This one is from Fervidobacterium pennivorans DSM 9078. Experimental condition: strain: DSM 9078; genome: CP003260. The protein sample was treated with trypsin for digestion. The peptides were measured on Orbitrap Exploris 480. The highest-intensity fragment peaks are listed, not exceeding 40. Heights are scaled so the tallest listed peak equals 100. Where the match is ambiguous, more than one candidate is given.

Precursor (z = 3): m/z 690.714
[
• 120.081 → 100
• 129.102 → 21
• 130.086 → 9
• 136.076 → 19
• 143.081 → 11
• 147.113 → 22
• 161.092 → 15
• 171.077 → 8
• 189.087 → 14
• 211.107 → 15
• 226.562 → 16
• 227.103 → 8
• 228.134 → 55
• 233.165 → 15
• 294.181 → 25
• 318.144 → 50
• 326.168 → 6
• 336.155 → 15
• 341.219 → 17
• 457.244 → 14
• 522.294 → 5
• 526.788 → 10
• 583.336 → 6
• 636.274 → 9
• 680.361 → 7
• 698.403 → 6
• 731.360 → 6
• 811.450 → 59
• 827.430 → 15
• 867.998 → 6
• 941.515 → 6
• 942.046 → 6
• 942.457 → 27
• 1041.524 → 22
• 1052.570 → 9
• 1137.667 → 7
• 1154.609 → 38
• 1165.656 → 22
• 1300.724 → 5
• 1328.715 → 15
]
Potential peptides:
  STFIPELTLRDNLLYFK	0.90
Modified residues: none; Share of listed intensity explained: 53%; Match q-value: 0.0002; Protein's organism: Fervidobacterium pennivorans; Precursor neutral mass: 2069.120 Da; Residues the ladder does not order: S1-T2, P5-E6, L7-L14
Fragment ions: [(120.081, "immonium F"), (129.102, "y1-H2O"), (130.086, "y1-NH3"), (136.076, "immonium Y"), (147.113, "y1"), (161.092, "a2"), (171.077, "b2-H2O"), (189.087, "b2"), (227.103, "int(PE)"), (294.181, "y2"), (318.144, "b3-H2O"), (336.155, "b3"), (457.244, "y3"), (698.403, "y11^2"), (811.450, "y13^2"), (867.998, "y14^2")]
Probably co-isolated: VQLVDFGTFEVK (2+), giving b2 228.134, b3 341.219, y4 522.294, y6 680.361, y7 827.430, y8 942.457, y9 1041.524, y10 1154.609